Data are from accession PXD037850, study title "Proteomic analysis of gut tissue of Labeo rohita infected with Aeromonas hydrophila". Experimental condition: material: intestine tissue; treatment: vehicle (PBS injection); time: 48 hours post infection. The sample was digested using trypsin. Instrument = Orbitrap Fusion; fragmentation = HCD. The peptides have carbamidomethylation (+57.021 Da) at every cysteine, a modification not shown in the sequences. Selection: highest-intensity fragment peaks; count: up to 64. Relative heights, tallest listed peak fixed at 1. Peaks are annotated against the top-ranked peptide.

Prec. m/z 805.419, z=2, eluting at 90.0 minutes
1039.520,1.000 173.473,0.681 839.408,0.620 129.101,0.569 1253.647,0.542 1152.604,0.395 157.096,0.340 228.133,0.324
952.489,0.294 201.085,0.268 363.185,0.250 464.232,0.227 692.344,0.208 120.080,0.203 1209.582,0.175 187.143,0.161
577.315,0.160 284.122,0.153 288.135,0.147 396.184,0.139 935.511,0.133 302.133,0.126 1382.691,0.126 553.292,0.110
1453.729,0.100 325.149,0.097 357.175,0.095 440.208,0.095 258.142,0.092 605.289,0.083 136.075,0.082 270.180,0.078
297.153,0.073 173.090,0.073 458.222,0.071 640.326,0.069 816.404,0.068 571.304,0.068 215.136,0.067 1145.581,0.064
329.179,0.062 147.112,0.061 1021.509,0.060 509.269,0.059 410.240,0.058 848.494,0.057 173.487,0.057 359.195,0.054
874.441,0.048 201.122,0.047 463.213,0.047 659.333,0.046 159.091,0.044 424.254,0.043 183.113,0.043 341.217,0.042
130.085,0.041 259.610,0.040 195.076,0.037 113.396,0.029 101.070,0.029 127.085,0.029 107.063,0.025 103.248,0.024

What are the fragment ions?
{"y(1) +K": 147.112, "y(3) +SE": 363.185, "y(4) +T": 464.232, "y(5) +L": 577.315, "y(6) +D": 692.344, "y(7) +F": 839.408, "y(8) +I": 952.489, "y(9) +S": 1039.520, "y(10) +L": 1152.604, "y(11) +T": 1253.647, "y(12) +E": 1382.691, "y(13) +A": 1453.729, "b(2) +GV": 157.096, "b(3) +A": 228.133, "b(4) +E": 357.175, "b(5) +T": 458.222, "b(6) +L": 571.304, "y(1)-NH3": 130.085, "y(2)-H2O": 258.142, "y(9)-H2O": 1021.509, "b(5)-H2O": 440.208, "b(6)-H2O": 553.292, "b(7)-H2O": 640.326, "a(2)": 129.101, "a(4)": 329.179, "int(AE-CO)": 173.090, "int(LS-H2O)": 183.113, "int(TL-CO)": 187.143, "int(AE)": 201.085, "int(LS)": 201.122, "int(TL)": 215.136, "int(AET-H2O)": 284.122, "int(AET)": 302.133, "int(SIFD)": 463.213, "immonium F": 120.080}

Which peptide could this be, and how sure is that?
- GVAETLSIFDLTSEK | 0.99

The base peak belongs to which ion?
The peak at m/z 1039.520 comes from y(9), that is, the last 9 residues (SIFDLTSEK), charge 1+.